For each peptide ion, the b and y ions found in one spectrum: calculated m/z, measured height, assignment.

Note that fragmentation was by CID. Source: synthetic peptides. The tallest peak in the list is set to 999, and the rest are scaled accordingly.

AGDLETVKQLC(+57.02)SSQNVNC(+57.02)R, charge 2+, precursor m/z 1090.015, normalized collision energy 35
[335.150,26] "y2"
[357.177,21] "b4"
[449.193,132] "y3"
[486.219,39] "b5"
[528.290,9] "b10^2"
[548.261,127] "y4"
[562.732,25] "y9^2"
[587.267,57] "b6"
[608.306,5] "b11^2"
[619.274,7] "y10^2"
[651.822,10] "b12^2"
[662.304,169] "y5"
[683.304,26] "y11^2"
[686.336,143] "b7"
[695.338,26] "b13^2"
[747.351,154] "y12^2"
[759.367,37] "b14^2"
[790.362,196] "y6"
[814.430,78] "b8"
[847.409,230] "y14^2"
[865.923,40] "b16^2"
[877.394,386] "y7"
[911.930,69] "y15^2"
[942.489,245] "b9"
[964.427,443] "y8"
[1002.959,24] "b18^2"
[1025.986,489] "y17^2"
[1054.497,221] "y18^2"
[1055.573,423] "b10"
[1124.457,797] "y9"
[1215.604,117] "b11"
[1237.541,926] "y10"
[1302.636,61] "b12"
[1365.600,999] "y11"
[1389.668,22] "b13"
[1493.695,918] "y12"
[1517.726,61] "b14"
[1592.763,115] "y13"
[1631.769,54] "b15"
[1693.811,93] "y14"
[1730.838,103] "b16"
[1844.881,29] "b17"

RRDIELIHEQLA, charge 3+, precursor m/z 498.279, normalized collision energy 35
[157.108,5] "b2^2"
[203.139,64] "y2"
[214.622,89] "b3^2"
[271.164,6] "b4^2"
[299.153,1] "y5^2"
[313.210,38] "b2"
[331.198,15] "y3"
[335.685,43] "b5^2"
[392.227,29] "b6^2"
[412.237,8] "y7^2"
[428.236,9] "b3"
[448.769,68] "b7^2"
[476.759,16] "y8^2"
[517.299,462] "b8^2"
[533.301,4] "y9^2"
[541.320,2] "b4"
[581.820,322] "b9^2"
[590.814,13] "y10^2"
[597.299,20] "y5"
[645.849,999] "b10^2"
[670.363,4] "b5"
[702.391,51] "b11^2"
[710.383,7] "y6"
[783.447,8] "b6"
[823.467,7] "y7"
[896.531,12] "b7"
[952.510,1] "y8"
[1065.594,18] "y9"
[1162.633,1] "b9"

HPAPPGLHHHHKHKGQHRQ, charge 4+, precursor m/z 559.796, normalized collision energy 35
[190.103,4] "y4^3"
[202.108,1] "b4^2"
[235.119,69] "b2"
[251.809,1] "y6^3"
[269.814,3] "b8^3"
[303.178,2] "y2"
[306.156,10] "b3"
[313.162,7] "y5^2"
[335.687,2] "b7^2"
[377.209,82] "y6^2"
[385.880,1] "y9^3"
[403.209,11] "b4"
[404.217,18] "b8^2"
[431.566,13] "y10^3"
[440.236,11] "y3"
[445.739,159] "y7^2"
[449.571,23] "b12^3"
[472.746,24] "b9^2"
[477.252,151] "y11^3"
[495.257,6] "b13^3"
[500.262,2] "b5"
[509.786,49] "y8^2"
[537.955,84] "b14^3"
[541.276,32] "b10^2"
[557.283,2] "b6"
[568.295,13] "y4"
[578.316,52] "y9^2"
[579.640,23] "y14^3"
[599.649,10] "b16^3"
[611.991,60] "y15^3"
[625.316,141] "y5"
[644.342,999] "y16^3"
[646.845,97] "y10^2"
[670.367,25] "b7"
[673.852,33] "b12^2"
[700.372,795] "y18^3"
[715.375,128] "y11^2"
[742.382,5] "b13^2"
[753.411,21] "y6"
[783.904,1] "y12^2"
[806.429,4] "b14^2"
[807.426,25] "b8"
[840.446,4] "y13^2"
[868.957,8] "y14^2"
[890.470,28] "y7"
[898.969,1] "b16^2"
[917.483,45] "y15^2"
[944.485,6] "b9"
[966.010,48] "y16^2"
[1001.528,2] "y17^2"
[1018.565,5] "y8"
[1081.544,1] "b10"
[1155.624,2] "y9"
[1218.603,1] "b11"

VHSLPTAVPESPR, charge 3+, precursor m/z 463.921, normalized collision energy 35
[175.119,1] "y1"
[180.106,1] "y3^2"
[219.129,1] "b4^2"
[237.135,1] "b2"
[267.655,1] "b5^2"
[272.172,2] "y2"
[293.153,912] "y5^2"
[318.179,1] "b6^2"
[342.687,35] "y6^2"
[353.698,117] "b7^2"
[359.204,28] "y3"
[378.206,16] "y7^2"
[403.232,999] "b8^2"
[428.730,2] "y8^2"
[437.251,1] "b4"
[451.758,16] "b9^2"
[477.256,1] "y9^2"
[488.246,26] "y4"
[516.280,7] "b10^2"
[533.798,1] "y10^2"
[559.796,4] "b11^2"
[577.314,5] "y11^2"
[585.299,809] "y5"
[608.322,2] "b12^2"
[635.351,5] "b6"
[645.844,1] "y12^2"
[684.367,9] "y6"
[706.388,199] "b7"
[755.405,1] "y7"
[805.457,295] "b8"
[856.452,1] "y8"

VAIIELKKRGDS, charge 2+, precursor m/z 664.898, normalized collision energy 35
[221.077,1] "y2"
[278.098,1] "y3"
[284.197,86] "b3"
[345.698,2] "y6^2"
[384.255,10] "b7^2"
[397.281,37] "b4"
[402.240,28] "y7^2"
[434.199,114] "y4"
[448.302,8] "b8^2"
[466.762,35] "y8^2"
[523.304,214] "y9^2"
[526.324,215] "b5"
[526.353,215] "b9^2"
[554.864,36] "b10^2"
[562.294,277] "y5"
[579.846,287] "y10^2"
[612.377,999] "b11^2"
[615.364,159] "y11^2"
[639.408,53] "b6"
[690.389,195] "y6"
[767.503,15] "b7"
[803.473,261] "y7"
[895.598,34] "b8"
[932.516,289] "y8"
[1045.600,161] "y9"
[1051.699,2] "b9"
[1108.720,1] "b10"
[1158.684,33] "y10"
[1223.747,1] "b11"
[1229.721,4] "y11"

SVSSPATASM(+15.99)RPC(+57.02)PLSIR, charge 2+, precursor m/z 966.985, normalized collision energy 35
[288.203,1] "y2"
[375.235,2] "y3"
[458.225,1] "b5"
[488.319,1] "y4"
[529.262,1] "b6"
[546.261,1] "b11^2"
[573.300,1] "y9^2"
[585.372,5] "y5"
[616.816,2] "y10^2"
[630.309,1] "b7"
[652.334,2] "y11^2"
[701.346,6] "b8"
[723.329,1] "b14^2"
[738.377,1] "y13^2"
[745.403,1] "y6"
[779.871,2] "b15^2"
[786.903,3] "y14^2"
[788.378,5] "b9"
[823.387,1] "b16^2"
[830.419,1] "y15^2"
[842.455,15] "y7"
[873.935,2] "y16^2"
[923.469,7] "y17^2"
[935.414,999] "b10"
[998.556,1] "y8"
[1091.515,3] "b11"
[1145.592,1] "y9"
[1188.568,1] "b12"
[1232.624,2] "y10"
[1303.661,1] "y11"
[1348.598,1] "b13"
[1404.709,1] "y12"
[1558.735,1] "b15"
[1572.798,1] "y14"
[1645.767,1] "b16"
[1659.831,1] "y15"
[1758.851,5] "b17"

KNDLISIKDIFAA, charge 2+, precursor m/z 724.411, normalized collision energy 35
[243.145,74] "b2"
[308.160,84] "y3"
[358.172,156] "b3"
[389.229,1] "y7^2"
[421.245,44] "y4"
[432.745,1] "y8^2"
[471.256,132] "b4"
[489.287,4] "y9^2"
[514.293,86] "b9^2"
[536.271,24] "y5"
[545.829,1] "y10^2"
[570.835,140] "b10^2"
[584.340,999] "b5"
[603.342,7] "y11^2"
[644.369,636] "b11^2"
[660.364,19] "y12^2"
[664.366,485] "y6"
[671.372,255] "b6"
[679.888,579] "b12^2"
[777.451,152] "y7"
[784.456,879] "b7"
[864.483,745] "y8"
[912.551,199] "b8"
[977.567,291] "y9"
[1027.578,275] "b9"
[1090.651,213] "y10"
[1140.662,446] "b10"
[1205.678,106] "y11"
[1287.731,76] "b11"
[1319.721,252] "y12"

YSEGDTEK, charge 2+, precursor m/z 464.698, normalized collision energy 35
[147.113,134] "y1"
[246.619,39] "y4^2"
[251.103,381] "b2"
[275.129,89] "y5^2"
[276.155,84] "y2"
[339.651,15] "y6^2"
[377.203,280] "y3"
[380.145,142] "b3"
[383.167,196] "y7^2"
[437.167,453] "b4"
[492.230,125] "y4"
[549.251,487] "y5"
[552.194,122] "b5"
[653.241,72] "b6"
[678.294,999] "y6"
[765.326,496] "y7"
[782.284,159] "b7"

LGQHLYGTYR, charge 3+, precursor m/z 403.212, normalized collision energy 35
[169.595,1] "y2^2"
[171.113,31] "b2"
[175.119,9] "y1"
[218.619,4] "b4^2"
[220.119,6] "y3^2"
[248.629,6] "y4^2"
[275.161,22] "b5^2"
[299.171,2] "b3"
[330.161,24] "y5^2"
[338.182,38] "y2"
[356.692,49] "b6^2"
[385.203,25] "b7^2"
[386.703,38] "y6^2"
[435.727,3] "b8^2"
[436.230,61] "b4"
[439.230,21] "y3"
[455.233,70] "y7^2"
[496.251,193] "y4"
[517.259,2] "b9^2"
[519.262,116] "y8^2"
[547.773,999] "y9^2"
[549.314,31] "b5"
[659.315,76] "y5"
[712.378,7] "b6"
[769.399,2] "b7"
[772.399,15] "y6"
[870.447,1] "b8"
[909.458,5] "y7"

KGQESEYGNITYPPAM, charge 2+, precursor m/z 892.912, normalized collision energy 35
[314.182,2] "b3"
[318.148,46] "y3"
[415.201,815] "y4"
[440.196,5] "b8^2"
[443.225,8] "b4"
[497.217,3] "b9^2"
[530.257,7] "b5"
[578.264,57] "y5"
[604.283,3] "b11^2"
[659.299,27] "b6"
[679.312,38] "y6"
[734.341,47] "b13^2"
[782.868,24] "b14^2"
[792.396,33] "y7"
[818.386,132] "b15^2"
[822.363,33] "b7"
[879.384,23] "b8"
[906.439,5] "y8"
[963.460,15] "y9"
[993.427,15] "b9"
[1106.511,68] "b10"
[1126.524,17] "y10"
[1207.559,69] "b11"
[1255.566,7] "y11"
[1342.598,5] "y12"
[1370.622,999] "b12"
[1467.675,6] "b13"
[1471.641,5] "y13"
[1599.700,2] "y14"
[1656.721,3] "y15"

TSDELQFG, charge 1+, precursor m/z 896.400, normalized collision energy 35
[304.114,17] "b3"
[351.166,76] "y3"
[433.157,38] "b4"
[464.250,31] "y4"
[546.241,150] "b5"
[593.293,53] "y5"
[674.299,467] "b6"
[708.320,72] "y6"
[795.352,2] "y7"
[821.368,999] "b7"

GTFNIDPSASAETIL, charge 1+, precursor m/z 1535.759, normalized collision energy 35
[475.276,1] "y4"
[533.272,7] "b5"
[546.313,2] "y5"
[633.345,1] "y6"
[648.299,9] "b6"
[704.383,5] "y7"
[745.352,12] "b7"
[791.415,4] "y8"
[832.384,20] "b8"
[888.467,325] "y9"
[903.421,101] "b9"
[990.453,57] "b10"
[1003.494,27] "y10"
[1061.490,76] "b11"
[1116.578,16] "y11"
[1190.532,155] "b12"
[1230.621,23] "y12"
[1291.580,201] "b13"
[1377.690,16] "y13"
[1404.664,999] "b14"
[1478.737,3] "y14"